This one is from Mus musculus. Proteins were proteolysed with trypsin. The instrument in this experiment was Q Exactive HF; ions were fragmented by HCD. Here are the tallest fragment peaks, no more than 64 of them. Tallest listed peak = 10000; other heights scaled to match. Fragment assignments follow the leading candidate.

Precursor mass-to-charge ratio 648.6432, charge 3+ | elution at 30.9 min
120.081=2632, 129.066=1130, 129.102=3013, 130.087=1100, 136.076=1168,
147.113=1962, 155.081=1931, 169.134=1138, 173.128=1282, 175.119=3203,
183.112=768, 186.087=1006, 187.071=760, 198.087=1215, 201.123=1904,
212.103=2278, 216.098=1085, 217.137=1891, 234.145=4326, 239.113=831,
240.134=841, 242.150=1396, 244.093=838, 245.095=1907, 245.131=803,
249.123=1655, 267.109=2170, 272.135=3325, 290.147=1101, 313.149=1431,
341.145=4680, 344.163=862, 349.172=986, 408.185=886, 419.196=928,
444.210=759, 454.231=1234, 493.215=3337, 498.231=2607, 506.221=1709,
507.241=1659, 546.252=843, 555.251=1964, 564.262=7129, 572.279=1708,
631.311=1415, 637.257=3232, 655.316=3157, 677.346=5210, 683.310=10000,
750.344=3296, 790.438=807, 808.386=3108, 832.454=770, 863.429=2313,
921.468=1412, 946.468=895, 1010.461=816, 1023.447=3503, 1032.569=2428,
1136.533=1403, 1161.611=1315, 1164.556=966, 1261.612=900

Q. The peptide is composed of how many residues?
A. Number of residues: 19.

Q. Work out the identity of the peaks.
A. 147.11 -> y1 +K; 234.15 -> y2 +S; 349.17 -> y3 +D; 507.24 -> y5 +GT; 564.26 -> y6 +G; 677.35 -> y7 +L; 808.39 -> y8 +M; 921.47 -> y9 +L; 1164.56 -> y12 +GGE; 1261.61 -> y13 +P; 631.31 -> y13^2; 272.14 -> b2 +RD; 498.23 -> b4 +PE; 555.25 -> b5 +G; 683.31 -> b6 +Q; 419.20 -> b8^2 +PG; 1023.45 -> b10 +GE; 1136.53 -> b11 +L; 129.10 -> y1-H2O; 130.09 -> y1-NH3; 546.25 -> y6-H2O; 655.32 -> a6; 155.08 -> internal PG; 186.09 -> internal GQ; 187.07 -> internal EG; 198.09 -> internal GGT-H2O; 212.10 -> internal PGG; 216.10 -> internal GGT; 217.14 -> internal LM-CO; 244.09 -> internal GGE; 245.13 -> internal LM; 341.15 -> internal PGGE; 454.23 -> internal PGGEL

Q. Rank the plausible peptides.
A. RDPEGQPGGELMLGGTDSK [confident, 99%]

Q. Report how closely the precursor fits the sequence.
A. theoretical_mz=648.6424; error=+1.2 ppm.